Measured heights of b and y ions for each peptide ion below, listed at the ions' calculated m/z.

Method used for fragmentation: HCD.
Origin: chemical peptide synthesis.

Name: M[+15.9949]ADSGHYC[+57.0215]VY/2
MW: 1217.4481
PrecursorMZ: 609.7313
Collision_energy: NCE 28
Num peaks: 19
182.081 569 y1
219.080 310 b2
281.150 210 y2
308.113 10 b6(2+)
334.107 110 b3
389.645 60 b7(2+)
421.139 30 b4
441.180 50 y3
469.660 999 b8(2+)
519.194 120 b9(2+)
604.244 30 y4
615.219 120 b6
778.282 120 b7
798.324 40 y6
885.356 140 y7
938.313 500 b8
1000.383 290 y8
1037.381 300 b9
1071.420 120 y9

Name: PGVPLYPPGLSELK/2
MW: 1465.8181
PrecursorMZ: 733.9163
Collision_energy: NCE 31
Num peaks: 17
147.113 10 y1
155.081 390 b2
254.150 230 b3
260.197 30 y2
351.203 40 b4
420.745 60 y8(2+)
464.287 40 b5
476.271 20 y4
502.277 30 y9(2+)
607.345 140 y11(2+)
627.350 90 b6
646.377 30 y6
743.430 120 y7
840.483 999 y8
1003.546 240 y9
1116.630 50 y10
1213.683 420 y11

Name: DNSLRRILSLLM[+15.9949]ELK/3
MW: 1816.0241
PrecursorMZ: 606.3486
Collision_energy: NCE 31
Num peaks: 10
147.113 322 y1
260.197 419 y2
371.701 64 b6(2+)
584.844 129 b10(2+)
641.385 354 b11(2+)
649.359 32 y5
714.903 193 b12(2+)
779.424 999 b13(2+)
835.967 258 b14(2+)
849.475 32 y7

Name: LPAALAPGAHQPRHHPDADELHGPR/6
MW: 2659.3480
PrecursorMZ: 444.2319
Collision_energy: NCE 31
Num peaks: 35
175.119 190 y1
211.144 130 b2
233.630 669 y4(2+)
272.172 120 y2
282.181 180 b3
290.172 220 y5(2+)
329.193 999 y3
337.161 30 y9(3+)
353.218 879 b4
354.693 100 y6(2+)
369.512 370 y10(3+)
412.206 60 y7(2+)
415.199 30 y11(3+)
447.725 270 y8(2+)
466.302 220 b5
505.239 170 y9(2+)
537.340 90 b6
545.270 290 y14(3+)
553.765 509 y10(2+)
579.336 140 y5
587.956 80 y15(3+)
622.294 80 y11(2+)
633.642 150 y16(3+)
657.321 110 y17(3+)
676.328 280 y18(3+)
708.379 130 y6
708.679 210 y19(3+)
732.358 40 y20(3+)
768.874 20 y13(2+)
817.401 170 y14(2+)
823.406 100 y7
881.430 160 y15(2+)
894.443 170 y8
1009.470 120 y9
1106.522 150 y10

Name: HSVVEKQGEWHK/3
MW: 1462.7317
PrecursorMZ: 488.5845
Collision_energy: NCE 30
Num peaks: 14
147.113 430 y1
225.098 500 b2
276.642 90 b5(2+)
324.167 509 b3
423.235 999 b4
456.738 140 y7(2+)
521.259 120 y8(2+)
552.278 879 b5
570.793 190 y9(2+)
620.328 190 y10(2+)
659.320 330 b11(2+)
663.844 500 y11(2+)
912.469 210 y7
1041.511 130 y8

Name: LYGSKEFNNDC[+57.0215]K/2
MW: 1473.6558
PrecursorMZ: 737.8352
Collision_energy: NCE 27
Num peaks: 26
147.113 110 y1
277.155 260 b2
307.143 999 y2
334.176 110 b3
421.208 80 b4
422.170 100 y3
527.735 90 y8(2+)
536.213 140 y4
549.303 70 b5
571.251 110 y9(2+)
584.767 20 b10(2+)
599.761 849 y10(2+)
650.256 150 y5
678.346 170 b6
681.293 849 y11(2+)
797.325 300 y6
825.414 100 b7
926.367 470 y7
939.457 80 b8
1053.500 30 b9
1054.462 210 y8
1141.494 100 y9
1168.527 470 b10
1198.516 659 y10
1328.558 70 b11
1361.579 50 y11

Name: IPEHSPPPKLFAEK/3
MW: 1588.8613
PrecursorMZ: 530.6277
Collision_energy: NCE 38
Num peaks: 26
147.113 719 y1
211.144 390 b2
276.155 559 y2
282.642 40 b5(2+)
331.169 60 b6(2+)
340.187 40 b3
347.193 430 y3
379.695 30 b7(2+)
416.750 100 y7(2+)
465.276 420 y8(2+)
477.246 30 b4
492.269 70 b9(2+)
494.261 699 y4
513.803 340 y9(2+)
548.811 20 b10(2+)
564.278 190 b5
607.345 679 y5
625.848 160 y11(2+)
661.330 90 b6
690.370 50 y12(2+)
735.440 260 y6
738.896 90 y13(2+)
832.493 819 y7
929.545 679 y8
1026.598 999 y9
1113.630 270 y10

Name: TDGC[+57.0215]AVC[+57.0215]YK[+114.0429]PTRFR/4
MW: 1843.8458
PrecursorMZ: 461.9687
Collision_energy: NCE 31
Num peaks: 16
175.119 30 y1
217.082 60 b2
274.103 10 b3
338.698 70 y5(2+)
361.202 10 y7(3+)
414.545 30 y8(3+)
434.134 50 b4
459.767 100 y6(2+)
505.171 70 b5
524.591 20 y11(3+)
541.299 380 y7(2+)
621.314 999 y8(2+)
670.848 330 y9(2+)
676.389 30 y5
706.367 400 y10(2+)
786.382 30 y11(2+)